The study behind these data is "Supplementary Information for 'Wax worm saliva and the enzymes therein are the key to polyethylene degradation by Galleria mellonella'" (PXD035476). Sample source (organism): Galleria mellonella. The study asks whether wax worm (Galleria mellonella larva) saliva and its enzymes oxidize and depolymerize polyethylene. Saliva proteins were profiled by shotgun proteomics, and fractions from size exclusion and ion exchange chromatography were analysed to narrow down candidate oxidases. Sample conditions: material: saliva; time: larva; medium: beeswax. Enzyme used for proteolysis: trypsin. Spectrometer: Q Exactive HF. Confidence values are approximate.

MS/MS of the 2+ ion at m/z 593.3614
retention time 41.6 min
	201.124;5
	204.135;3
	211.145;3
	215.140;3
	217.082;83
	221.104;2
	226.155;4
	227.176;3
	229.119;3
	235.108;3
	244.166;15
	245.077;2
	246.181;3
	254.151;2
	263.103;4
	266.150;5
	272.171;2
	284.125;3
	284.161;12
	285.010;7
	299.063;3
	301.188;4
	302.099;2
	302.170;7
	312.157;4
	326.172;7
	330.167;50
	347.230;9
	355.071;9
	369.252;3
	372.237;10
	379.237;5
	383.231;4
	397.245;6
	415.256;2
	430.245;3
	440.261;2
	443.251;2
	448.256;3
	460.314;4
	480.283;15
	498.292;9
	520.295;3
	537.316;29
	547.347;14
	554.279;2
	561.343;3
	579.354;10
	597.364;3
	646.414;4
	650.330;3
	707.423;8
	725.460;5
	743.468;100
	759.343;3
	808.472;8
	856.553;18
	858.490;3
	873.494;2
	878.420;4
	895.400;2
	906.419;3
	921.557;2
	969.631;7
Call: SEIIPVSLTVK
Est. probability: 99%
PTMs: none
Elemental formula: C54H96N12O17
Precursor error: +5.6 ppm
Share of listed intensity explained: 66%
Cleavages seen: 8 of 10
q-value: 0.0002
From protein: 3-ketoacyl-CoA thiolase, mitochondrial (LOC113515766, A0A6J1WLV3)
Protein positions: 203-213
Species: Galleria mellonella
Neutral mass: 1184.708 Da
Order taken from the database: S1-E2, V10-K11
Annotation:
246.181,y2
347.230,y3
460.314,y4
547.347,y5
646.414,y6
743.468,y7
372.237,y7++
856.553,y8
969.631,y9
217.082,b2
330.167,b3
443.251,b4
725.460,y7-H2O
312.157,b3-H2O
302.170,a3
415.256,a4
201.124,int. SL
211.145,int. IP
215.140,int. LT
227.176,int. II
266.150,int. PVS-H2O
284.161,int. PVS
397.245,int. IPVS
498.292,int. PVSLT
597.364,int. PVSLTV